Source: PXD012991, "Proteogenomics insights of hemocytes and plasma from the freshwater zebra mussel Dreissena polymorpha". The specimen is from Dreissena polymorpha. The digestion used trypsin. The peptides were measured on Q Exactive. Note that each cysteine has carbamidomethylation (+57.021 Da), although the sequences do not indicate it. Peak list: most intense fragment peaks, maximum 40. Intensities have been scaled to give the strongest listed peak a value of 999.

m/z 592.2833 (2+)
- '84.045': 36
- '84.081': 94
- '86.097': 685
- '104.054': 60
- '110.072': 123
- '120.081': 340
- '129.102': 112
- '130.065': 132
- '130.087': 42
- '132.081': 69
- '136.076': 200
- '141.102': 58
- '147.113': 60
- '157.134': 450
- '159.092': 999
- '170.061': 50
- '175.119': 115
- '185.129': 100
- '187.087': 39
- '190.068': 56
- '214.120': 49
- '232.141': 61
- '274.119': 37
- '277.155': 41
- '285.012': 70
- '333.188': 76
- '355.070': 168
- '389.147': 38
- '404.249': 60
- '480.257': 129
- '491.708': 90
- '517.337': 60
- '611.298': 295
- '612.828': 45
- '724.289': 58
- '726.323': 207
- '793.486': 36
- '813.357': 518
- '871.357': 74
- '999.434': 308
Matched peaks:
- y1, 175.119
- y2, 232.141
- y3, 333.188
- y4, 480.257
- y5, 611.298
- y6, 726.323
- y7, 813.357
- y8, 999.434
- b2, 185.129
- y8-NH3++, 491.708
- a2, 157.134
- internal WS, 274.119
- internal WSD, 389.147
- immonium L/I, 86.097
- immonium M, 104.054
- immonium F, 120.081
- immonium W, 159.092
Rank 1: ALWSDMFTGR, firm, 99%
Molecular formula: C53H78N14O15S | Mass error: +2.4 ppm | Share of listed intensity explained: 72% | Bonds covered: 8 of 9 | Source protein: Ran-GTPase activating protein 1 C-terminal domain-containing protein (DPMN_103550, A0A9D4H9Z2) | Protein's organism: Dreissena polymorpha | Measured neutral mass: 1182.552 Da | Residues the ladder does not order: A1-L2